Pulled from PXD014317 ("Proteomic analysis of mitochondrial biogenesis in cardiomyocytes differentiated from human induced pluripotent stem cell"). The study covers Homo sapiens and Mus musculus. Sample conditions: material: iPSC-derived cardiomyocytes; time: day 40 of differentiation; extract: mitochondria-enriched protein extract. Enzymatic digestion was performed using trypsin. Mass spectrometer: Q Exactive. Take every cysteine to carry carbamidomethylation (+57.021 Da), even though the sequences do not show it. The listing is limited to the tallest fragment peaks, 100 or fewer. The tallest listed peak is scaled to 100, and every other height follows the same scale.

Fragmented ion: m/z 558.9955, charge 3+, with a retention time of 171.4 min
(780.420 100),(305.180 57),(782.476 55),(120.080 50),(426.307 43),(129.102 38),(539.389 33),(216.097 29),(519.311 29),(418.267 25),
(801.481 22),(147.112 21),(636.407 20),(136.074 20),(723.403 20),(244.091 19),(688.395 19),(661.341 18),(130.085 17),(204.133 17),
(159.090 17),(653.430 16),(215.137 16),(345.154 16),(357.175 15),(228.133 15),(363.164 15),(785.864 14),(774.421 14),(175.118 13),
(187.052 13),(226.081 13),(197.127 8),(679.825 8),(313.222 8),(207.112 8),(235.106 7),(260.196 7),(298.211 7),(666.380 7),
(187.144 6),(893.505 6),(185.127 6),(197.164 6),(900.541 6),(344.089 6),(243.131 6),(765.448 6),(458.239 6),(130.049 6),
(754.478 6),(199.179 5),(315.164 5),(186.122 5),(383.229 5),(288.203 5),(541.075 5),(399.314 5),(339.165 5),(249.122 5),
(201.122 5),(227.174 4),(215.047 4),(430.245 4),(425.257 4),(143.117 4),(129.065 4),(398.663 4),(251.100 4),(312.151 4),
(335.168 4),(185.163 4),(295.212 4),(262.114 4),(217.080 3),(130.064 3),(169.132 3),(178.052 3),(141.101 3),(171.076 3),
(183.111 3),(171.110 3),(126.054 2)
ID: KALLLNELGGFTITGK, possible, 50%; else KALLLNELGGFTLTGK, possible, 50%
Observed mass: 1673.965 Da
Explained peaks for the first candidate:
ion	m/z
y8	780.420
y3	305.180
b7	782.476
immonium F	120.080
b4	426.307
y1-H2O	129.102
b5	539.389
internal-NE-CO	216.097
y5	519.311
y4	418.267
y1	147.112
b6-NH3	636.407
y7	723.403
internal-NE	244.091
y1-NH3	130.085
y2	204.133
b6	653.430
internal-TI	215.137
internal-LNE	357.175
internal-LN	228.133
internal-GGFT	363.164
internal-NE-H2O	226.081
internal-TI-H2O	197.127
b3	313.222
internal-ALL	298.211
y6	666.380
internal-TI-CO	187.144
y9	893.505
internal-AL	185.127
internal-EL	243.131
b7-NH3	765.448
a7	754.478
internal-LL-CO	199.179
y2-H2O	186.122
b7-NH3 2+	383.229
internal-LNE-H2O	339.165
internal-FT	249.122
y4-NH3 2+	201.122
internal-LL	227.174
internal-LG-CO	143.117
b3-H2O	295.212
b2-NH3	183.111
internal-LG	171.110